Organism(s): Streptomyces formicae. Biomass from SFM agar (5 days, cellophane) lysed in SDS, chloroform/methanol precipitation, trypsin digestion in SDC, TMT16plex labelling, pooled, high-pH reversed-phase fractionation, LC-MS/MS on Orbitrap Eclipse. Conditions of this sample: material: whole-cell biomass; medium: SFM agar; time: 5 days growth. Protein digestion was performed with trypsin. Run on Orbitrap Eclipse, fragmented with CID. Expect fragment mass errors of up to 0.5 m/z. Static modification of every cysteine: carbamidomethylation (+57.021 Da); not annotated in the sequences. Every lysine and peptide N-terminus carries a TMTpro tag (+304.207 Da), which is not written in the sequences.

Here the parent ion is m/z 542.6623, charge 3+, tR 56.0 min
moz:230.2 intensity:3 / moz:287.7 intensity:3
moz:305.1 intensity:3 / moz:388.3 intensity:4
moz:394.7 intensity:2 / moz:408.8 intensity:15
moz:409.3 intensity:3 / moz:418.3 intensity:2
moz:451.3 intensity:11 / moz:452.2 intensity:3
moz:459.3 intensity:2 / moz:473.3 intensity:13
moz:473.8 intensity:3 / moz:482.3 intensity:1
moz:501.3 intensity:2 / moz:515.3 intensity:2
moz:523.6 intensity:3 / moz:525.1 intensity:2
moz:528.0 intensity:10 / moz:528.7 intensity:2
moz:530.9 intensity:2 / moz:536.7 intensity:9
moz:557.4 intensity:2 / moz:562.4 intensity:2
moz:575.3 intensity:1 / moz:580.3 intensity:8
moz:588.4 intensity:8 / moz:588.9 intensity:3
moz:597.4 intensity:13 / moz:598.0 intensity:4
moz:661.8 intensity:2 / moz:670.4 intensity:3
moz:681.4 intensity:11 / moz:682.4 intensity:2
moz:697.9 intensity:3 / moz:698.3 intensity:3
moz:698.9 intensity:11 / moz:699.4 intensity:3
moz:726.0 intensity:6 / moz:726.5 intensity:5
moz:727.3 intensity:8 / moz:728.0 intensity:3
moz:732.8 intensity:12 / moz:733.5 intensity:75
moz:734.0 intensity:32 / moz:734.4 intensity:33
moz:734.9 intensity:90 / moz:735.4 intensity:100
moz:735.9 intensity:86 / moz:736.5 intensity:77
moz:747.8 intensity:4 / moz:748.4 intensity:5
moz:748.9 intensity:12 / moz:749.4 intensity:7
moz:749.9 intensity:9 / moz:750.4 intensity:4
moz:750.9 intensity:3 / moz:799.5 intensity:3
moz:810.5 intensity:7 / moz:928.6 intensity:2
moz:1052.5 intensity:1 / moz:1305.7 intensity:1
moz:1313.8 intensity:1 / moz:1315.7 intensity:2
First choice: IRIEETEK - probable
Mods: only the fixed ones | Chemical formula: C59[13C]14H126N14[15N]4O22 | Calculated mass: 1624.9645 Da | Share of listed intensity explained: 14% | Bonds covered: 6 of 7 | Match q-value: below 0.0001 | Protein: DNA-directed RNA polymerase subunit beta' (rpoC, A0A291QEE4) | Protein positions: 1048-1055 | Taxon: Streptomyces formicae | Stretches of unproven order: I3-E4
Ion assignments: 287.7 is b2^2+, 408.8 is b4^2+, 418.3 is b1, 451.3 is y1, 452.2 is y1 isotope, 473.3 is b5^2+, 536.7 is parent-18^3+, 557.4 is b2-17, 580.3 is y2, 588.4 is b7^2+, 670.4 is b3-17, 681.4 is y3, 682.4 is y3 isotope, 799.5 is b4-17, 810.5 is y4, 928.6 is b5-17, 1052.5 is y6